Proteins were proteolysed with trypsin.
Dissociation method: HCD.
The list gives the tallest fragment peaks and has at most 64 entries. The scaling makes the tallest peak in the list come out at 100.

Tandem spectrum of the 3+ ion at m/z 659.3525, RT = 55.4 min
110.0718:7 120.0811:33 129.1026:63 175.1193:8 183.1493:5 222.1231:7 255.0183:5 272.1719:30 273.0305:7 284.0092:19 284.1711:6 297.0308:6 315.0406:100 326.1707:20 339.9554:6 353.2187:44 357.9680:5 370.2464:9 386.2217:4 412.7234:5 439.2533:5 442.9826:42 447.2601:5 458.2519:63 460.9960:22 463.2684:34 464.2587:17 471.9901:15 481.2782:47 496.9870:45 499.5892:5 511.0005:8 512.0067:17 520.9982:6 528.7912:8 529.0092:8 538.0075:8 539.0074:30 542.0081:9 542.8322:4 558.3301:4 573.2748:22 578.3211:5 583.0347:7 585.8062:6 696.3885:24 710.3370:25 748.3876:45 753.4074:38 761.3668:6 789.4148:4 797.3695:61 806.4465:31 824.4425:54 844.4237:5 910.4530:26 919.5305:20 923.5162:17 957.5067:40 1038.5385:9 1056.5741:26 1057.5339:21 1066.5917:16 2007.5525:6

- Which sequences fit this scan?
  [Gln->pyro-Glu]-QLKQPIDIFLSHDWPR
Confidence: confident, 99%
Lower-ranked matches: none found

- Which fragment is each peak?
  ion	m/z
y1	175.1193
y2	272.1719
y3	458.2519
y4	573.2748
y5	710.3370
y6	797.3695
y7	910.4530
y9²⁺	585.8062
y12²⁺	748.3876
b3	353.2187
b4	481.2782
b7	806.4465
b8	919.5305
b9	1066.5917
b4-H2O	463.2684
b7-NH3	789.4148
b14-NH3²⁺	844.4237
internal PID	326.1707
internal LKQ	370.2464
internal PIDI	439.2533
imm H	110.0718
imm F	120.0811

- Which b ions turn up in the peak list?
  b3, b4, b7, b8 and b9.